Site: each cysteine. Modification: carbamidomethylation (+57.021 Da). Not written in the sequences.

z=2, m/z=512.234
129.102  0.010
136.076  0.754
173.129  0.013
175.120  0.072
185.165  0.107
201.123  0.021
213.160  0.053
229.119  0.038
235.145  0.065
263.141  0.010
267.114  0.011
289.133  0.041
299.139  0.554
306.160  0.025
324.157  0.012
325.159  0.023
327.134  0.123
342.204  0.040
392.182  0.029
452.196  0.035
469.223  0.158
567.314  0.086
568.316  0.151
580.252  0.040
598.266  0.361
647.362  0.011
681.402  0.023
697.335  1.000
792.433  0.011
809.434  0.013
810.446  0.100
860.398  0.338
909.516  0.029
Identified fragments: [(136.076, "immonium Y"), (175.120, "y1"), (201.123, "internal VE-CO"), (229.119, "internal VE"), (235.145, "internal YV-CO"), (263.141, "internal YV"), (289.133, "y2-NH3"), (299.139, "a2"), (306.160, "y2"), (327.134, "b2"), (392.182, "internal YVE"), (452.196, "y3-NH3"), (469.223, "y3"), (580.252, "y4-H2O"), (598.266, "y4"), (697.335, "y5"), (860.398, "y6")]
Sequence: YYVEYMR [99%]
PTMs: none
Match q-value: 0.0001
Measured neutral mass: 1022.453 Da
Residues the ladder does not order: none

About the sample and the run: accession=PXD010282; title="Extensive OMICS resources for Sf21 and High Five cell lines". Organisms in this study: Spodoptera frugiperda and Trichoplusia ni. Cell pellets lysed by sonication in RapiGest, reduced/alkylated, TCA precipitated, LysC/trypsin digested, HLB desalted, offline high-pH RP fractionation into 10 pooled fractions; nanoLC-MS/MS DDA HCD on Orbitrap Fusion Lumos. Sample conditions: strain: High Five; material: cells; extract: tryptic peptides, high pH reversed-phase prefractionated; method: MaxQuant Andromeda peak list, HCD FTMS. Protein cleavage by trypsin. Processing: isotope clusters collapsed and converted to charge 1; other peaks left as measured.